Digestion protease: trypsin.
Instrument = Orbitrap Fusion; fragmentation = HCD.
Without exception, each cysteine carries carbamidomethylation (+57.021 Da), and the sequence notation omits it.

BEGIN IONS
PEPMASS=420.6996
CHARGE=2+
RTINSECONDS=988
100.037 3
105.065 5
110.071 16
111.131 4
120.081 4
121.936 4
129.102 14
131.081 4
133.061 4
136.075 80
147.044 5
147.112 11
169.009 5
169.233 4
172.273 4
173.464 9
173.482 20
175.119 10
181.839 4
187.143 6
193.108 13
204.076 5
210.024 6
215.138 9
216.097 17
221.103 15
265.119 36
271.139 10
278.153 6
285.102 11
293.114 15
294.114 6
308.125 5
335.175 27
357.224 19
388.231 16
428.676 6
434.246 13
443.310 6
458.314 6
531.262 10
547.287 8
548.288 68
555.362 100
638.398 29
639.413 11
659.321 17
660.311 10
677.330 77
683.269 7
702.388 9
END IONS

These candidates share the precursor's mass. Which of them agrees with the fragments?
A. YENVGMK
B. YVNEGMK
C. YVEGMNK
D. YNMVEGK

Choice A, YENVGMK. Count the b and y ions that match: 7 for A, 4 for B, 2 for C and 2 for D.

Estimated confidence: 99%
Ions assigned: Imm-Y = 136.075; y6+ = 677.330; y5+ = 548.288; a2+ = 265.119; y3+ = 335.175; y6-H2O+ = 659.321; b2+ = 293.114; y1-H2O+ = 129.102; y4+ = 434.246; y1+ = 147.112; y6-NH3+ = 660.311; int NVG = 271.139; y5-NH3+ = 531.262; y2+ = 278.153